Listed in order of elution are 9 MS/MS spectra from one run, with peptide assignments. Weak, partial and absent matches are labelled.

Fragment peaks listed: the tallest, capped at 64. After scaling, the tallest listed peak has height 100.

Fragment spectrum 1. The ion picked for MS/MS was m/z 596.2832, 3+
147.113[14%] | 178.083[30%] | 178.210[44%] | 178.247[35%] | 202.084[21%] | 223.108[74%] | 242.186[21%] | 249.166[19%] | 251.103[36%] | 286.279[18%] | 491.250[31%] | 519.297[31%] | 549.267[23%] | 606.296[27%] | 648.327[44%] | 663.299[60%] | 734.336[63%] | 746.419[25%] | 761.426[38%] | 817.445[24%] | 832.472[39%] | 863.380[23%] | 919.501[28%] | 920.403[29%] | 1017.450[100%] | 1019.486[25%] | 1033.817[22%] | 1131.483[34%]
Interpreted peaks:
147.11 y1+
491.25 y4+
663.30 y6+
734.34 y7+
863.38 y8+
920.40 y9+
1017.45 y10+
1131.48 y11+
251.10 b2+
223.11 a2+
242.19 internal-LK
519.30 internal-YLKN
Best match: YSYLKNPGEAGDSQEK isolated at M+1
Confidence in the match: high
Formula: C77H116N20O29 | Theoretical neutral mass: 1784.8217 Da | Intensity explained: 53% | Bond coverage: 9 of 15 | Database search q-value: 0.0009 | Precursor neutral mass: 1785.828 Da (M+1 peak)

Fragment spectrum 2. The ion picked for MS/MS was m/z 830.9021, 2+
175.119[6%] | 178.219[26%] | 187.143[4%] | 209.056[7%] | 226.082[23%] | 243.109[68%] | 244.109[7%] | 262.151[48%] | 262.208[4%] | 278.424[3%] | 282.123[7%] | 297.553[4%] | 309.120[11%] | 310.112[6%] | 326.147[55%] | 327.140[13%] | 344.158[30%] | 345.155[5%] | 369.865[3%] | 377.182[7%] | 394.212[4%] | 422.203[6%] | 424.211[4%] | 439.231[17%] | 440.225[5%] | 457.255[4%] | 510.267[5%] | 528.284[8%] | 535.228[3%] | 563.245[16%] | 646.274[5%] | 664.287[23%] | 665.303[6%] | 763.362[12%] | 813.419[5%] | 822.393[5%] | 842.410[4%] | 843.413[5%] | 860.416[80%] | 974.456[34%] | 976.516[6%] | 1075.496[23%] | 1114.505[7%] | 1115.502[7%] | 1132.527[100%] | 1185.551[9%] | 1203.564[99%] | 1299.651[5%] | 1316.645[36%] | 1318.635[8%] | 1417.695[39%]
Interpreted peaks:
175.12 y1+
262.15 y2+
377.18 y3+
563.25 y5+
664.29 y6+
763.36 y7+
860.42 y8+
974.46 y9+
1075.50 y10+
1132.53 y11+
1203.56 y12+
1316.65 y13+
1417.70 y14+
646.27 y6-H2O+
842.41 y8-H2O+
422.20 y8-NH3++
1114.51 y11-H2O+
1115.50 y11-NH3+
1185.55 y12-H2O+
226.08 b2-H2O+
822.39 precursor-NH3++
344.16 internal-AGTN
Best match: NETLAGTNPVTGEDSR
Confidence in the match: fairly high
Formula: C66H109N21O29 | Theoretical neutral mass: 1659.7700 Da | Intensity explained: 67% | Bond coverage: 13 of 15 | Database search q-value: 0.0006 | Precursor neutral mass: 1659.790 Da

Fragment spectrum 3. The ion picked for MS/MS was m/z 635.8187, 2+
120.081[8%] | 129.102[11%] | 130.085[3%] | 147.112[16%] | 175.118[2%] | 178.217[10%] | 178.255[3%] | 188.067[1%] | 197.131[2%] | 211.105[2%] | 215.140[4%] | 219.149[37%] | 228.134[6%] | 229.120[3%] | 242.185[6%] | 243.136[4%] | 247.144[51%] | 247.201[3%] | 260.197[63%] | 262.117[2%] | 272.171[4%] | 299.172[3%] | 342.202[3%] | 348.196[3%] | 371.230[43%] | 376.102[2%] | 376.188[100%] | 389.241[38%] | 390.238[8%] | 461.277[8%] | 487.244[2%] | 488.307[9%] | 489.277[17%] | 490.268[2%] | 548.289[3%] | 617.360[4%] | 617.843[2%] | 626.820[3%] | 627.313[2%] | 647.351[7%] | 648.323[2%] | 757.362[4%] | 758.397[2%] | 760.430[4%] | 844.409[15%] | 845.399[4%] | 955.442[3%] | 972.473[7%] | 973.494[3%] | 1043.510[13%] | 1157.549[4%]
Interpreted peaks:
262.12 y2+
757.36 y6+
844.41 y7+
972.47 y8+
1043.51 y9+
1157.55 y10+
228.13 b2+
299.17 b3+
955.44 y8-NH3+
211.11 b2-NH3+
626.82 precursor-H2O++
627.31 precursor-NH3++
Best match: INAQSNRPQGW
Confidence in the match: fairly high
Formula: C54H83N19O17 | Theoretical neutral mass: 1269.6214 Da | Intensity explained: 12% | Bond coverage: 6 of 10 | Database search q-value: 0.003 | Precursor neutral mass: 1269.623 Da

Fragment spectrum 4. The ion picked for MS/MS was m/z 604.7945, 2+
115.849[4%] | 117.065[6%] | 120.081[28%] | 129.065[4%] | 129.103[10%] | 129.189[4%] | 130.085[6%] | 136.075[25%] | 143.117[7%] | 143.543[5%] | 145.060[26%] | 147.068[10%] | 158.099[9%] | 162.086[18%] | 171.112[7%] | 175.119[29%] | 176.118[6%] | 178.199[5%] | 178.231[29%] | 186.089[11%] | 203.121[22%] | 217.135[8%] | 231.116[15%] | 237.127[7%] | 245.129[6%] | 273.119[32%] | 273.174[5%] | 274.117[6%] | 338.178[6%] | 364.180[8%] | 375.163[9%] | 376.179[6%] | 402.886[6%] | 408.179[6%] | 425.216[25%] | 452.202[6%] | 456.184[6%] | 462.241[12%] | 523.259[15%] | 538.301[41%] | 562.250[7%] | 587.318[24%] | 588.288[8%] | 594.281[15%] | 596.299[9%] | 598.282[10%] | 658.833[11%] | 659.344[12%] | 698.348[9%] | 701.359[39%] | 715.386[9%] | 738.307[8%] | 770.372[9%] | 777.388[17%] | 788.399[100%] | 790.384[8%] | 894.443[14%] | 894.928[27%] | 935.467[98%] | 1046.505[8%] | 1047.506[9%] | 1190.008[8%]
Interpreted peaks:
175.12 y1+
338.18 y2+
425.22 y3+
538.30 y4+
701.36 y5+
788.40 y6+
935.47 y7+
145.06 b2+
273.12 b3+
770.37 y6-H2O+
1046.51 y8-NH3+
523.26 y8-H2O++
117.07 a2+
245.13 a3+
186.09 internal-GQ
120.08 immonium F
136.08 immonium Y
1047.51 y8-NH3+ isotope
Best match: SGQFSYLSYR isolated at M+1
Confidence in the match: high
Formula: C55H78N14O17 | Theoretical neutral mass: 1206.5669 Da | Intensity explained: 54% | Bond coverage: 8 of 9 | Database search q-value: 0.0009 | Precursor neutral mass: 1207.574 Da (M+1 peak)

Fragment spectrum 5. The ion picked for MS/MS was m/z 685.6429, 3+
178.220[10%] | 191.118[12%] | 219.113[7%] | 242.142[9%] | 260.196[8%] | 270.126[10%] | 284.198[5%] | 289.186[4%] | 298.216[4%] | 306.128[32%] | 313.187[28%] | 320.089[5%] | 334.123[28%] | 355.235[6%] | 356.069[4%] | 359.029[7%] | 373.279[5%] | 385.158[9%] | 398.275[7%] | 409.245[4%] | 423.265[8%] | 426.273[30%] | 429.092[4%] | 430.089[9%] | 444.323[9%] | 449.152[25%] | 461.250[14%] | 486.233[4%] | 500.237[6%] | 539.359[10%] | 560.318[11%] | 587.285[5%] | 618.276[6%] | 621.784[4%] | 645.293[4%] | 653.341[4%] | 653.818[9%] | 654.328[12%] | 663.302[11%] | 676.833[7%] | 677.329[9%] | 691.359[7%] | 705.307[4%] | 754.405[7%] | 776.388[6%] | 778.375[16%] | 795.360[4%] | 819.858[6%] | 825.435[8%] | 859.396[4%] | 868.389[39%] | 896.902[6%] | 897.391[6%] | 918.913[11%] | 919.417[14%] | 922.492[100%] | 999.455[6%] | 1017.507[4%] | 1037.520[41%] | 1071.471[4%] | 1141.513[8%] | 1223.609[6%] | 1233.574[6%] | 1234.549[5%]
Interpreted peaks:
461.25 y4+
560.32 y5+
691.36 y6+
705.31 y12++
819.86 y14++
868.39 y15++
918.91 y16++
219.11 b2+
191.12 a2+
919.42 y16++ isotope
Best match: AFTPTQSEETYSMVTANR + a sodium ion in place of a proton (+21.982 Da) (site open)
Confidence in the match: low
Precursor neutral mass: 2053.907 Da

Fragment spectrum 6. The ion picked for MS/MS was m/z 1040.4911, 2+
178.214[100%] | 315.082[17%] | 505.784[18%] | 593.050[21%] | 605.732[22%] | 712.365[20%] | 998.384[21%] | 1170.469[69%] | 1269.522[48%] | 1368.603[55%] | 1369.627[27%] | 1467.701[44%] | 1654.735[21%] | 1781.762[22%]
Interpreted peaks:
1170.47 y11+
1269.52 y12+
1368.60 y13+
712.37 b7+
Best match: AAGVQWVVVGDENYGEGSSR
Confidence in the match: low
Precursor neutral mass: 2078.968 Da

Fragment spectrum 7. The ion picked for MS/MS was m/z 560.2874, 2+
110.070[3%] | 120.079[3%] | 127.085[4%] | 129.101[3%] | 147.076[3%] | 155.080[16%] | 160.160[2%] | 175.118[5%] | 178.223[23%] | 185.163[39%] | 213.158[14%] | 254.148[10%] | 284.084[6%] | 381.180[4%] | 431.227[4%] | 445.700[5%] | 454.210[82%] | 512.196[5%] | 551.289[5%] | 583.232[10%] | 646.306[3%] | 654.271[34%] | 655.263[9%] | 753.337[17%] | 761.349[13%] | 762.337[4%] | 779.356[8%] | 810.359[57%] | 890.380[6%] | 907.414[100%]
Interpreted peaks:
147.08 y1+
284.08 y2+
512.20 y4+
583.23 y5+
654.27 y6+
753.34 y7+
810.36 y8+
907.41 y9+
213.16 b2+
890.38 y9-NH3+
185.16 a2+
127.09 internal-PG-CO
155.08 internal-PG
254.15 internal-PGV
Best match: VLPGVAALDDQ with a sodium ion in place of a proton (+21.982 Da) (unlocalised)
Confidence in the match: fairly high
Precursor neutral mass: 1118.560 Da

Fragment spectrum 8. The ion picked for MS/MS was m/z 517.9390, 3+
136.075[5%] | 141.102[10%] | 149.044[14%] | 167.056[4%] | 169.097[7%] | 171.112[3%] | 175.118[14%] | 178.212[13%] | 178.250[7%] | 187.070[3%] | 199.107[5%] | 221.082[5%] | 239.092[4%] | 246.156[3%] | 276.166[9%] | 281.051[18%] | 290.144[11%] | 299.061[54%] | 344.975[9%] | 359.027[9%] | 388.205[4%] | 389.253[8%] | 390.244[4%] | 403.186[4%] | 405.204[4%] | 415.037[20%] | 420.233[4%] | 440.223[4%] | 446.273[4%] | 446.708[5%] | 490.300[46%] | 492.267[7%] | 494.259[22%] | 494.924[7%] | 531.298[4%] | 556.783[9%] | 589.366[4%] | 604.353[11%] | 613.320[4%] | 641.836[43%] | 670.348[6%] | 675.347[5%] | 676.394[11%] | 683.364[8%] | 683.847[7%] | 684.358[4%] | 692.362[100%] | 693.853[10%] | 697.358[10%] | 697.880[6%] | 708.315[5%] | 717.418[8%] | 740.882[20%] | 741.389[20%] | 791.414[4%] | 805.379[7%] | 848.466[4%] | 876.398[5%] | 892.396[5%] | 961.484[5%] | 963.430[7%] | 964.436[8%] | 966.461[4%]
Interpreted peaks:
175.12 y1+
276.17 y2+
389.25 y3+
490.30 y4+
589.37 y5+
676.39 y6+
492.27 y9++
556.78 y10++
613.32 y11++
641.84 y12++
692.36 y13++
740.88 y14++
494.26 y14+++
169.10 b2+
876.40 b9+
963.43 b10+
683.36 y13-H2O++
683.85 y13-NH3++
141.10 a2+
171.11 internal-GL
187.07 internal-EG
199.11 internal-PT
741.39 y14++ isotope
964.44 b10+ isotope
Best match: APTGLEGLDSVTLTR and a sodium ion in place of a proton (+21.982 Da), position not fixed by the fragments
Confidence in the match: fairly high
Precursor neutral mass: 1550.795 Da

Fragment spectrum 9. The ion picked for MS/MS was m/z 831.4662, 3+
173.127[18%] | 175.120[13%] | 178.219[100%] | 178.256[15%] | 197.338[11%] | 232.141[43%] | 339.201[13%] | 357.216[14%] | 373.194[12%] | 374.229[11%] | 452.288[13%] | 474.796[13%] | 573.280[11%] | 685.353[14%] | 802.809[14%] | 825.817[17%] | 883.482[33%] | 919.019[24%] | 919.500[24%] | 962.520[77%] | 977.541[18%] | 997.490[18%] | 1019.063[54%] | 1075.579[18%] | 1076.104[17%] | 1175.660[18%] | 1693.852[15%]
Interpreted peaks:
175.12 y1+
232.14 y2+
685.35 y6+
883.48 y17++
962.52 y19++
1019.06 y20++
339.20 internal-QPL
357.22 internal-GVSL
Best match: VGVSLLSAGGSVVLTDRPVQPLN[Deamidated]GR
Confidence in the match: fairly high
Formula: C108H186N32O35 | Theoretical neutral mass: 2491.3758 Da | Intensity explained: 40% | Bond coverage: 6 of 24 | Precursor neutral mass: 2491.377 Da

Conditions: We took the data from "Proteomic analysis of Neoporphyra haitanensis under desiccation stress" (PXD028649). The material is from Pyropia haitanensis. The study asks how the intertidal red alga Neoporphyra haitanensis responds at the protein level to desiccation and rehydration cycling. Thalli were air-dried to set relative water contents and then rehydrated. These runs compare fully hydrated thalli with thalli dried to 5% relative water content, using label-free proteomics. Conditions of this sample: material: thalli; treatment: desiccation to 5% relative water content. Proteins were subjected to digestion with trypsin. Peptides were fragmented with HCD and the spectra were recorded on Orbitrap Fusion Lumos.